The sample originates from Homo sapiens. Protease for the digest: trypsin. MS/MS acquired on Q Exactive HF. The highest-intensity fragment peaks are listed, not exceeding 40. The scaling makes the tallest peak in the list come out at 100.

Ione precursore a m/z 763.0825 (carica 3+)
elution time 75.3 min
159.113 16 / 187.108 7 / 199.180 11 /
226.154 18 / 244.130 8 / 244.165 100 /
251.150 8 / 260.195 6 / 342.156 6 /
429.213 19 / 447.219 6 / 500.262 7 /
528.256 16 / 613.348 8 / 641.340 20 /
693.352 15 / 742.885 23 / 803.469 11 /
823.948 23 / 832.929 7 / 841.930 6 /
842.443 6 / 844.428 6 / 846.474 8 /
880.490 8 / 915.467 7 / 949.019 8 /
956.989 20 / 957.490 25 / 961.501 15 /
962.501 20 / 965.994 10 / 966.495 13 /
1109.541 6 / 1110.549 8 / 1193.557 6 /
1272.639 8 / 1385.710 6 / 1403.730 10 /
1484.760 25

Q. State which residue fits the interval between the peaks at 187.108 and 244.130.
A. The spacing of 57.022 matches glycine (G), whose residue mass is 57.021.

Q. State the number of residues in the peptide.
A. It contains 20 residues.

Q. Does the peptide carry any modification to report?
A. Nope.

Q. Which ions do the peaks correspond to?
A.
ion	m/z
y2+	244.165
b17-H2O++ 13C	957.490
b13+	1484.760
b13++	742.885
y14++	823.948
b6+	641.340
b17-H2O++	956.989
y2-H2O+	226.154
a2+	159.113
b5+	528.256
b12++	693.352
b17++ 13C	966.495
y7+	803.469
b17++	965.994
y16++	949.019
int(HL)	251.150
y15++	880.490
b3+	244.130
a6+	613.348
b16++	915.467
a5+	500.262
b2+	187.108
b15-H2O++	832.929
b15++	841.930
int(GFH)	342.156

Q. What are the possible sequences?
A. SVGFHLPSREFQVPTFTIPK
Confidence in the match: 99%
Other candidates: none close

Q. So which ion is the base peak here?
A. Peak m/z 244.165 -> y2+: the last 2 residues (PK), charge 1+.

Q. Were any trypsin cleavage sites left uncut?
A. 1, located after R9.

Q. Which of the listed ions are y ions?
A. y2, y7, y14, y15 and y16.

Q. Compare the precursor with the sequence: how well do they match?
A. With a calculated m/z of 763.0793, the error comes to +4.2 ppm.